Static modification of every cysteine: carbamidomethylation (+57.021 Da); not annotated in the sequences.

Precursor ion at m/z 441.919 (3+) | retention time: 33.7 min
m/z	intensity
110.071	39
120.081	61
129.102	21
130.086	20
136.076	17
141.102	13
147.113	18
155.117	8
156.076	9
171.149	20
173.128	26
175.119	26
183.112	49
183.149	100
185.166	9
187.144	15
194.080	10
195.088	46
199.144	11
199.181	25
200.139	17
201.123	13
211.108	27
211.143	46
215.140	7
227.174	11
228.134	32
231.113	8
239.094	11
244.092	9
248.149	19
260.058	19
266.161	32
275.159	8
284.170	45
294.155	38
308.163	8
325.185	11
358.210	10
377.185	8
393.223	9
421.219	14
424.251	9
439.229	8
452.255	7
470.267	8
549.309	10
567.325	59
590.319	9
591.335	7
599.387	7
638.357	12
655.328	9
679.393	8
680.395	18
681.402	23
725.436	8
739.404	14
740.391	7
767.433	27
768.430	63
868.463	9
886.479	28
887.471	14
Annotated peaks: 147.11 y_1 +K | 284.17 y_2 +H | 470.27 y_4 +SV | 567.33 y_5 +P | 638.36 y_6 +A | 739.40 y_7 +T | 886.48 y_8 +F | 228.13 b_2 +LN | 325.19 b_3 +P | 129.10 y_1-18 | 130.09 y_1-17 | 266.16 y_2-18 | 452.26 y_4-18 | 549.31 y_5-18 | 275.16 y_5-18^2 | 868.46 y_8-18 | 211.11 b_2-17 | 308.16 b_3-17 | 740.39 b_7-17 | 200.14 a_2 | 358.21 PIF internal | 421.22 PSVH internal | 110.07 Imm-H | 120.08 Imm-F
First choice: LNPIFTAPSVHK, probability 99%
Mods: none
Molecular formula: C62H98N16O16
Calculated monoisotopic mass: 1322.7347 Da
Intensity explained: 40%
Backbone bonds with an ion: 9 of 11
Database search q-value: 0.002
Neutral mass: 1322.735 Da

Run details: Protein digestion was performed with trypsin. The instrument was Q Exactive, and the fragmentation method was HCD.